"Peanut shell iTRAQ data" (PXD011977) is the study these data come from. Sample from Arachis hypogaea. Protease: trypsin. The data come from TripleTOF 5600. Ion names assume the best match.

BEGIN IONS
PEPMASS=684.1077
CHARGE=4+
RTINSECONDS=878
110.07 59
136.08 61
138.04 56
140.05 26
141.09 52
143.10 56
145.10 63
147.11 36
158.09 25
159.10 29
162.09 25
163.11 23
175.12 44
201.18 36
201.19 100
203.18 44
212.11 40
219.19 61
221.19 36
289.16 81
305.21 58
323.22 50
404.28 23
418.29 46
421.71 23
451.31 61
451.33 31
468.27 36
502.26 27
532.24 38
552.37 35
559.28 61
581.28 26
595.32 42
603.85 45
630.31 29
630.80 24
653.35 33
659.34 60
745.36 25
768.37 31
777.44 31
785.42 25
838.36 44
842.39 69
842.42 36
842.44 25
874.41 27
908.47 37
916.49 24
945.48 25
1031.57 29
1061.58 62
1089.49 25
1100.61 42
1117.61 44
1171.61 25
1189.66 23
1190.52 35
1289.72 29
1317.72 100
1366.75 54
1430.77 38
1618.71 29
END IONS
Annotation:
- 175.12: y1
- 502.26: y4
- 559.28: y5
- 630.31: y6
- 874.41: y8
- 1089.49: y10
- 1190.52: y11
- 1031.57: b7
- 1189.66: b9
- 595.32: b9(2+)
- 1317.72: b10
- 1430.77: b11
- 158.09: y1-NH3
- 1100.61: b8-H2O
Plausible peptides:
1) [iTRAQ8plex]-ARPSESVSAQLLTSQDEAGPTER [99%]
Mods: an iTRAQ 8-plex tag on the N-terminus
Calculated monoisotopic mass: 2732.3884 Da
Precursor mass error: +4.9 ppm
Intensity explained: 21%
Bond coverage: 11 of 22
Source protein: protein-serine/threonine phosphatase (Ahy_B09g096092, A0A444XI67)
Protein positions: 47-69
Precursor neutral mass: 2732.402 Da
Order taken from the database: A1-V7, S8-A9, S14-Q15, D16-E17, P20-E22